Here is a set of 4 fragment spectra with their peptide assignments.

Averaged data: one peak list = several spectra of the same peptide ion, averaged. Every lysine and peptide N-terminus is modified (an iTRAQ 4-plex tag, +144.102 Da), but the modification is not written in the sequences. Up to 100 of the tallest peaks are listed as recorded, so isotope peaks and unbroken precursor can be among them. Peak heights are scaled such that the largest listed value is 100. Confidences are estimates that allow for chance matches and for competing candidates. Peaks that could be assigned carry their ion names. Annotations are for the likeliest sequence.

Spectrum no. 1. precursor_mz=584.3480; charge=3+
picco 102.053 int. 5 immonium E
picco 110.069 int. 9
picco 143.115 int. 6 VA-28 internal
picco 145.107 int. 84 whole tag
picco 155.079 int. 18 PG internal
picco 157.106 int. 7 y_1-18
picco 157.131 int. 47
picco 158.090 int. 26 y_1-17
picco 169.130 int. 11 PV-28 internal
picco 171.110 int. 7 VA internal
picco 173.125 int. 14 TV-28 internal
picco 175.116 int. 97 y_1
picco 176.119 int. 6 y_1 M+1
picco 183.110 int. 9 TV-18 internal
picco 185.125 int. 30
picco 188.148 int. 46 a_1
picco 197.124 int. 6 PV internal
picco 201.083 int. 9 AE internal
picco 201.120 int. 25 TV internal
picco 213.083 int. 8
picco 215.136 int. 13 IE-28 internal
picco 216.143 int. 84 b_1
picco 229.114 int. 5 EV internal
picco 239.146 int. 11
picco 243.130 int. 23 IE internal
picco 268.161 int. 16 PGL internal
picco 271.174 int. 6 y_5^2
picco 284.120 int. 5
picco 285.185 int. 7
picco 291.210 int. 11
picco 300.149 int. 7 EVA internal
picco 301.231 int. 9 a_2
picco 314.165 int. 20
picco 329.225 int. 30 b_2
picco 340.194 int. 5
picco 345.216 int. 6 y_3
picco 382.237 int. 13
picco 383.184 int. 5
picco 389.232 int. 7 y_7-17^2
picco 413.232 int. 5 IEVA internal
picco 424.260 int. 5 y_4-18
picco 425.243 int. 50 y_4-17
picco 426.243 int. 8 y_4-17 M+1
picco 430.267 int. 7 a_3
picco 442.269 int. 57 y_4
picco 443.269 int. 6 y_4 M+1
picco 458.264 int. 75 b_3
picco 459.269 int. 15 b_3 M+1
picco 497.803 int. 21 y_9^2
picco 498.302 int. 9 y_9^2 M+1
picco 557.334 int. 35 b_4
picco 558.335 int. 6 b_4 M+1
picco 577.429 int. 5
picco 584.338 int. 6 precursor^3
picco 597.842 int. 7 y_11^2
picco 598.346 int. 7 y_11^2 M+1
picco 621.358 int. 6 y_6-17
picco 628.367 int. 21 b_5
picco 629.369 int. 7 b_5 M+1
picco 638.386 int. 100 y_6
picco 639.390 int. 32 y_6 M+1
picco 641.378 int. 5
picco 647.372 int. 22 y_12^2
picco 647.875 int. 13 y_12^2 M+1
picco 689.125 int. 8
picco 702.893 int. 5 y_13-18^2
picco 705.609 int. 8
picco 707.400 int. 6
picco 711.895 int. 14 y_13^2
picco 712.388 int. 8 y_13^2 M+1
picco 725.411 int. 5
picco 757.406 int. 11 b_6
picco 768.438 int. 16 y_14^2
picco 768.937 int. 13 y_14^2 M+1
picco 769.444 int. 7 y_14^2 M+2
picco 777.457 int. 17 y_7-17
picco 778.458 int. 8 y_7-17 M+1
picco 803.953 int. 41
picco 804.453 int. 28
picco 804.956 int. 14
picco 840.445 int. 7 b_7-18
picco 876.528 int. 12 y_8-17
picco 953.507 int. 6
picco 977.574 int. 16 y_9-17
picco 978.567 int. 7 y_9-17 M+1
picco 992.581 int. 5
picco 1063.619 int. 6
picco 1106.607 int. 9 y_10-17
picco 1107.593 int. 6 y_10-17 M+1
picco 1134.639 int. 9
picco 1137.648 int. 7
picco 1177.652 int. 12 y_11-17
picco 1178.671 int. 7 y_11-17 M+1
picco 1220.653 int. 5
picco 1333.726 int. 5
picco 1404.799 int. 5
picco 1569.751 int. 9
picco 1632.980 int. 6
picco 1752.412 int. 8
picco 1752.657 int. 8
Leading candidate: AIEVAETVRPVPGLR
ID confidence: confident

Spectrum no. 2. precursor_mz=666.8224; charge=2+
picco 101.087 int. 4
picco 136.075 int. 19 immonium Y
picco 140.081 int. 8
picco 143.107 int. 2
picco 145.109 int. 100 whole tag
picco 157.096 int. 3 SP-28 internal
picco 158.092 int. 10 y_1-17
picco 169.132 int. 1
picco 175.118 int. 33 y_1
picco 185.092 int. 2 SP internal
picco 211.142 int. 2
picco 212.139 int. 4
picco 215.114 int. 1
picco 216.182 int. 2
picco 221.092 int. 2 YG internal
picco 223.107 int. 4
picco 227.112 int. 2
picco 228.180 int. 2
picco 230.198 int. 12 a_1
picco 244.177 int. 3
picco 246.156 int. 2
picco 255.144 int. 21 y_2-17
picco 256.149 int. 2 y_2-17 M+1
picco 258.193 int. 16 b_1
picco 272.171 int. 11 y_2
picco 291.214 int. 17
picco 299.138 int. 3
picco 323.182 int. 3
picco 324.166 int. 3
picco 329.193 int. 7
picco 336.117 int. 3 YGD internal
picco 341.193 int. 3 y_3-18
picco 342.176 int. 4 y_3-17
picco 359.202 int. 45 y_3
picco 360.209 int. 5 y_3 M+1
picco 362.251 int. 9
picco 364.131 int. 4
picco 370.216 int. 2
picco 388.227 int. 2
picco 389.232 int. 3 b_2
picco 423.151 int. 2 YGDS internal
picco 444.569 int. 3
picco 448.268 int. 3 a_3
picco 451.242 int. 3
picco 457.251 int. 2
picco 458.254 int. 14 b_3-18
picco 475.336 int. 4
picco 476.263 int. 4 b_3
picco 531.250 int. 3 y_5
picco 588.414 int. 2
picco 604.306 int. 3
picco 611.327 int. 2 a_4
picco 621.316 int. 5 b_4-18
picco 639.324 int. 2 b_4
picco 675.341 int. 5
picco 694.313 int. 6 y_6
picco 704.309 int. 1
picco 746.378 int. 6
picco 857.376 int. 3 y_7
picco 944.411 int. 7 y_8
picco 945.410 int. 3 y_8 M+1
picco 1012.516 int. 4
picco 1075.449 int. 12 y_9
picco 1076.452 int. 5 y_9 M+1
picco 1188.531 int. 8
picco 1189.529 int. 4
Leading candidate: IMSYYGDSPR
ID confidence: confident

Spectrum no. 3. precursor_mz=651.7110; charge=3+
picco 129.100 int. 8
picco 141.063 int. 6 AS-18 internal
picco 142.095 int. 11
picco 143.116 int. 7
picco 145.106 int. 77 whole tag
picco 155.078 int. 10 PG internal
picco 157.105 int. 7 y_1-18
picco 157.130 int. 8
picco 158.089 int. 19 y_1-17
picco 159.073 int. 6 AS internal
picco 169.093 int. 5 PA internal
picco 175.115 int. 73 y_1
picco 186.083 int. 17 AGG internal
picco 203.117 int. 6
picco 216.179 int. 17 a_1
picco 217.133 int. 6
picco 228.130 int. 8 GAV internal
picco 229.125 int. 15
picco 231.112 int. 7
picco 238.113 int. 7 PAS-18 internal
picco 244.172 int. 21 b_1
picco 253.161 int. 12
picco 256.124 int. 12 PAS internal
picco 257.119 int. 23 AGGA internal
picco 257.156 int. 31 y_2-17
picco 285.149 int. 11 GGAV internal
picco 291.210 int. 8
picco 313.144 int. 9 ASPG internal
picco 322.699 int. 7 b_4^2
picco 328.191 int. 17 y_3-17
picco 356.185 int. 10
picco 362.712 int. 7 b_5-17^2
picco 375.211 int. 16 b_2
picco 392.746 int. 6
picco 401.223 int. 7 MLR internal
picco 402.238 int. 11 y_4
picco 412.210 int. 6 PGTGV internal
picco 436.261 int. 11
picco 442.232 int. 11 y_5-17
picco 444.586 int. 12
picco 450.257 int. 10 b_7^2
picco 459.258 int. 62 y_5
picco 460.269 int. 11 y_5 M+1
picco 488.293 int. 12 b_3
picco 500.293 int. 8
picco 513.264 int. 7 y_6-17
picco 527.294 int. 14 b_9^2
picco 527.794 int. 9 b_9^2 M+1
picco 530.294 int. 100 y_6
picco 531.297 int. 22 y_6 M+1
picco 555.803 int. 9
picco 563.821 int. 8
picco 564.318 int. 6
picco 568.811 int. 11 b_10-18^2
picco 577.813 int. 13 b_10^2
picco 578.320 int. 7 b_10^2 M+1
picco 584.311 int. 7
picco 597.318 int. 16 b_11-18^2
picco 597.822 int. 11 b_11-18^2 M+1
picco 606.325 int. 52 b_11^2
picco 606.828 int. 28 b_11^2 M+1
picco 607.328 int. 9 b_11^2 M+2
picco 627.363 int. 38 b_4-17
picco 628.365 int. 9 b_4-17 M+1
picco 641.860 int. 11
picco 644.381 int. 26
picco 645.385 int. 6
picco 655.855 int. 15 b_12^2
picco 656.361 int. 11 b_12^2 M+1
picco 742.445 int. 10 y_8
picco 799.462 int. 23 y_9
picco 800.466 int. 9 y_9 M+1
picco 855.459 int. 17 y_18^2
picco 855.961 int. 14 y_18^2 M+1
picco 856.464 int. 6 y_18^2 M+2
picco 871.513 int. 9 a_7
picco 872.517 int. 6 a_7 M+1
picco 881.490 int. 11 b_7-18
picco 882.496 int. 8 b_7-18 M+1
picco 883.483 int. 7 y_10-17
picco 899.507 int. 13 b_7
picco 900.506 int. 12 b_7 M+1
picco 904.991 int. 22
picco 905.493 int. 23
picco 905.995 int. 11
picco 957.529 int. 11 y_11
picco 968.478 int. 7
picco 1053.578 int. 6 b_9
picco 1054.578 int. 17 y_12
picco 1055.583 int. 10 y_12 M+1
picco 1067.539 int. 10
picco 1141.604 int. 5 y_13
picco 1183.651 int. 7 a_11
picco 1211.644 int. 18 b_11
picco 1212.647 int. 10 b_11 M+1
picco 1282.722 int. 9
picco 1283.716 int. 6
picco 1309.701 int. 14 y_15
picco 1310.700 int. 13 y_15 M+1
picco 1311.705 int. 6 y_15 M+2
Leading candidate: VMLRPASPGTGVIAGGAVR
ID confidence: confident

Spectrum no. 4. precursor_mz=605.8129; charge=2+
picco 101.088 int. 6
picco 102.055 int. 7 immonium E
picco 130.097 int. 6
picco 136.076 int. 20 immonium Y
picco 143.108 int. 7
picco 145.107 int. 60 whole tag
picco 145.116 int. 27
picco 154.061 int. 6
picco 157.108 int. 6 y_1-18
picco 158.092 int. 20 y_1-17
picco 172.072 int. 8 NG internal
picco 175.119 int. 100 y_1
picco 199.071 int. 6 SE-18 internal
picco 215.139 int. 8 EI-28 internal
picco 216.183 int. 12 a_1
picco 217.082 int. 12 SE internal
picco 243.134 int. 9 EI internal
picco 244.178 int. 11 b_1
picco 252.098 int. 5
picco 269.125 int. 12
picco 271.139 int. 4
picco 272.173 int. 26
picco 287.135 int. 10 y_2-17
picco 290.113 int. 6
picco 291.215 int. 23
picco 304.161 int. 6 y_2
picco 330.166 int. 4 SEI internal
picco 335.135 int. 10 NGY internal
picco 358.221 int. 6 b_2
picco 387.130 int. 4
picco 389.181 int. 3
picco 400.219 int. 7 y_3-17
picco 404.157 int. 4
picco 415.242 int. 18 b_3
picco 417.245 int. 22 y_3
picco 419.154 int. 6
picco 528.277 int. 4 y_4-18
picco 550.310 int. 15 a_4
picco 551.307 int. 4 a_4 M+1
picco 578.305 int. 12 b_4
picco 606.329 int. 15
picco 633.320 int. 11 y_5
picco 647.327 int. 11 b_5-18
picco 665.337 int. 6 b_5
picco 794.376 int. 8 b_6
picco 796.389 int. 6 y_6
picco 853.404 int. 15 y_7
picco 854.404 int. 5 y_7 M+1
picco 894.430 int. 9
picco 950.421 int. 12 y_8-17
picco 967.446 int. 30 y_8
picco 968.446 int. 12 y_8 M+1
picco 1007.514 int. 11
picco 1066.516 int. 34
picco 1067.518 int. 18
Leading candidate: VNGYSEIER
ID confidence: confident

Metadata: This one is from Arabidopsis thaliana. Fragmentation = HCD.